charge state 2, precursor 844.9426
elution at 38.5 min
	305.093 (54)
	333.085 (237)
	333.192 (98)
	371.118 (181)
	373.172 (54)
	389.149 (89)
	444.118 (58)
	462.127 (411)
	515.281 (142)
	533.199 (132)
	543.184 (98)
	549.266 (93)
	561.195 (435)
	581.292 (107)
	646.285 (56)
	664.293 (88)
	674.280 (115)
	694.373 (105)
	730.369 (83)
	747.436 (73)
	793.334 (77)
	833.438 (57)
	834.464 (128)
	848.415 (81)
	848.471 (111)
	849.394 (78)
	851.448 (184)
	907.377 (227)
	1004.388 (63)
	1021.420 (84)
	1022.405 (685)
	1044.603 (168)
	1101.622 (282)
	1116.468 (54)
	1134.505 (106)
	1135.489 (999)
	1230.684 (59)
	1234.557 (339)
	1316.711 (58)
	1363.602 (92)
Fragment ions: 373.172 (b4); 694.373 (y14^2); 747.436 (y7); 834.464 (y8); 1044.603 (y10); 1101.622 (y11); 1316.711 (y13)
Best candidate: SVDASQGPISTTASVIR 0.90
Chemical formula: C70H121N21O27 | Precursor mass error: -2.0 ppm | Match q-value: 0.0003 | Precursor neutral mass: 1687.871 Da | Order not shown by the fragments: S1-D3, S5-Q6, P8-I9, T11-R17

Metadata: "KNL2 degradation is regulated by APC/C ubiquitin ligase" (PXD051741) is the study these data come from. Source organism: Arabidopsis thaliana. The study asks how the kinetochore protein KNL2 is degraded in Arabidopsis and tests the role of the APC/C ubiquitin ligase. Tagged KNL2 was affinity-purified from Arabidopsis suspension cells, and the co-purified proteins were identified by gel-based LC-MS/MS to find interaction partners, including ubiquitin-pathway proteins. The proteins had been digested by trypsin. Instrument = maXis.